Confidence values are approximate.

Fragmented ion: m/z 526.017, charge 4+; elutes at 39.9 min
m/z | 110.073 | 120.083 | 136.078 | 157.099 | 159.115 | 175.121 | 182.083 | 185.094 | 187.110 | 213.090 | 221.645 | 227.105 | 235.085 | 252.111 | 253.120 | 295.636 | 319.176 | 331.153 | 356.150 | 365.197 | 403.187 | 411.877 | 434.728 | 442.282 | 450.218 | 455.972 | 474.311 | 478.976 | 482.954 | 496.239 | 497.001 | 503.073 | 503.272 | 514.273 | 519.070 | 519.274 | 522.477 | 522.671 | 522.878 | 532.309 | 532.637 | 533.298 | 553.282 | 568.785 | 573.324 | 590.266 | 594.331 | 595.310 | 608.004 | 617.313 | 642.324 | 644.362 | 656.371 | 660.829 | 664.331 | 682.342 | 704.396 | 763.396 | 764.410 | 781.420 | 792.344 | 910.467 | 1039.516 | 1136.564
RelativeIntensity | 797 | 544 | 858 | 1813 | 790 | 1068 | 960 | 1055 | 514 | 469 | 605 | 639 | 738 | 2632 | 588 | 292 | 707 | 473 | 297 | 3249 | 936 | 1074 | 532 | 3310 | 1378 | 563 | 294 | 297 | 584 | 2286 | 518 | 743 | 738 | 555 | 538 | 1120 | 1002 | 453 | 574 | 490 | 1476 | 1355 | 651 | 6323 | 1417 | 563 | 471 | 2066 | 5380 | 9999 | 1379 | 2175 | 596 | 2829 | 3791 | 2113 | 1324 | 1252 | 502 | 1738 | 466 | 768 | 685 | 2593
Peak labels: 110.073 immonium H; 157.099 int(SP-CO); 159.115 int(VS-CO); 175.121 y1; 185.094 int(SP); 187.110 int(VS); 221.645 y4²⁺; 227.105 int(PE); 235.085 b2-NH3; 252.111 b2; 356.150 int(PEE); 365.197 b3; 411.877 y11³⁺; 434.728 b8²⁺; 442.282 y4; 496.239 b4; 568.785 y10²⁺; 573.324 y5; 590.266 int(PPEEH); 595.310 b5; 617.313 y11²⁺; 644.362 y6; 660.829 b12²⁺; 664.331 b6-H2O; 682.342 b6; 763.396 b7-H2O; 781.420 y7; 910.467 y8; 1039.516 y9; 1136.564 y10
Possible identities: {"NHIMVSVSPPEEHAMPIGR": "99%"}
Modified residues: none | Elemental formula: C90H145N27O27S2 | Calculated monoisotopic mass: 2100.0245 Da | Intensity explained: 67% | Backbone bonds with an ion: 14 of 18 | Protein match: Transcription factor ETV6 (ETV6, P41212) | Observed mass: 2100.039 Da

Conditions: The biological material was derived from Homo sapiens. These are HCD spectra.